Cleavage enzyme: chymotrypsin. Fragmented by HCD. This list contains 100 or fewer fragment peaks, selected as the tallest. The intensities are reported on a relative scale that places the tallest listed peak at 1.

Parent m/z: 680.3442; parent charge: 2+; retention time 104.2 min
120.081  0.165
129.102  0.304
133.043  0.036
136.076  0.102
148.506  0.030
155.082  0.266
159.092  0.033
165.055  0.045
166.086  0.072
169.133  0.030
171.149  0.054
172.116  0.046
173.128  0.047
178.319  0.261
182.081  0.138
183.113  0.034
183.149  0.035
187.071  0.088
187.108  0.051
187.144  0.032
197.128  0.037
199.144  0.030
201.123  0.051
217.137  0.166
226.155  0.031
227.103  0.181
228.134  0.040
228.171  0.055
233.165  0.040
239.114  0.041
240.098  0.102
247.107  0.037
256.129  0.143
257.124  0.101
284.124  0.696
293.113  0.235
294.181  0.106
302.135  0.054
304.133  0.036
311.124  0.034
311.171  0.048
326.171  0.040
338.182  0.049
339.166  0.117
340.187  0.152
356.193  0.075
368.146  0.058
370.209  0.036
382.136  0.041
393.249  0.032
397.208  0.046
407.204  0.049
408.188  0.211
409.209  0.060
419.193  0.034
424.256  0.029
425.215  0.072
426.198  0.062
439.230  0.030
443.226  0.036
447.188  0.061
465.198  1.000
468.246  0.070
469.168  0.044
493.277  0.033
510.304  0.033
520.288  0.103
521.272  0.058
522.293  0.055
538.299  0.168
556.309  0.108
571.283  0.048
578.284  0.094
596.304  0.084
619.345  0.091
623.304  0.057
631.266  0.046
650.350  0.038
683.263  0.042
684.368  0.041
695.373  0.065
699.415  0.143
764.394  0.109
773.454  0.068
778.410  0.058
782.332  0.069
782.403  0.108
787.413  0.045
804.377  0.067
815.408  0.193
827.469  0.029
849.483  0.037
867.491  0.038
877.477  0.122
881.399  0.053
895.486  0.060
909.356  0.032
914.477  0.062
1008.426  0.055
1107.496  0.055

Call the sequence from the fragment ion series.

The uncharged mass of the precursor at m/z 680.3442 (2+) is 1358.674 Da.

y series, reading in from the C-terminus, initial value water plus a proton (19.018):
y1 182.081: +163.063 = Y
y2 311.124: +129.043 = E
y3 368.146: +57.022 = G
y4 465.198: +97.052 = P
y5 578.284: +113.086 = L/I
y7 804.377: +226.093 = a mass that would fit E + P
Taking the last y ion from MH+ leaves 555.30 = a gap that this step does not resolve

Reading from the N-terminal end, the b series starts at a proton (1.007):
b2 257.124: +256.117 = possibly Q + Q
b3 356.193: +99.069 = V
b4 443.226: +87.033 = S
b5 556.309: +113.083 = L/I
b7 782.403: +226.094 = a mass that would fit E + P
b8 895.486: +113.083 = L/I

Result: <256.117>VSL<226.094>LPGEY, incomplete where a mass is shown. Any L could be I.

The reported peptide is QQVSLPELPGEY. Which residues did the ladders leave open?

QQ weighs 256.117, for the gap of 256.117.
PE weighs 226.095, for the gap of 226.094.
Whole peptide: calculated 1358.672 Da, measured 1358.674.

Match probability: 0.99
Assignments: 182.08 y1, 311.12 y2, 368.15 y3, 465.20 y4, 578.28 y5, 804.38 y7, 257.12 b2, 356.19 b3, 443.23 b4, 556.31 b5, 782.40 b7, 895.49 b8, 293.11 y2-H2O, 447.19 y4-H2O, 239.11 b2-H2O, 240.10 b2-NH3, 338.18 b3-H2O, 339.17 b3-NH3, 425.22 b4-H2O, 426.20 b4-NH3, 538.30 b5-H2O, 764.39 b7-H2O, 877.48 b8-H2O, 867.49 a8, 284.12 int PGE, 340.19 int LPE, 397.21 int ELPG, 623.30 int PELPGE, 136.08 imm. Y